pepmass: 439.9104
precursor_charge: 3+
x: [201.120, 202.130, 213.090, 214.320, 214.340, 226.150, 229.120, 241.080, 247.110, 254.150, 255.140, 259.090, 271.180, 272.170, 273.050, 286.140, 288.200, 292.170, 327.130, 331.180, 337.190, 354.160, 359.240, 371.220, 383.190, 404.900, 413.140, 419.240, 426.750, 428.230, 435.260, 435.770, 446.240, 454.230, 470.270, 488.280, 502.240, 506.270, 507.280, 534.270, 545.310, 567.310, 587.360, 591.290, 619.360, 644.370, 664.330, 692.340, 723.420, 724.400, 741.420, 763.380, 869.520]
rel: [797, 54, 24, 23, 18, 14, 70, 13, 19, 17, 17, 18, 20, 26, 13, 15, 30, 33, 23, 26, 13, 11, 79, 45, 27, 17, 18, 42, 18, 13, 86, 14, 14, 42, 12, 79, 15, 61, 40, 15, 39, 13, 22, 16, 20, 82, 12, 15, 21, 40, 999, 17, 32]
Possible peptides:
#1 DLGYKPGVEAIR | very high
PTMs: none
Chemical formula: C59H96N16O18
Precursor error: +0.4 ppm
Intensity explained: 80%
Organism: Rattus norvegicus
Observed mass: 1316.709 Da
Order taken from the database: D1-L2, I11-R12
Annotation: 201.120 [a2] | 229.120 [b2] | 254.150 [int PGV] | 271.180 [y2-NH3] | 286.140 [b3] | 288.200 [y2] | 359.240 [y3] | 371.220 [y7++] | 383.190 [int PGVE] | 426.750 [y8-NH3++] | 435.260 [y8++] | 446.240 [int GYKP] | 454.230 [int PGVEA] | 470.270 [y4-H2O] | 488.280 [y4] | 545.310 [y10++] | 567.310 [int PGVEAI] | 587.360 [y5] | 644.370 [y6] | 723.420 [y7-H2O] | 724.400 [y7-NH3] | 741.420 [y7] | 869.520 [y8]

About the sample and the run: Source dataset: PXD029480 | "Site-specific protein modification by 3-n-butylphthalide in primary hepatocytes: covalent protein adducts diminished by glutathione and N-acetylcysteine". The sample analysed here came from Rattus norvegicus. enzyme=trypsin. MS/MS acquired on Q Exactive HF-X.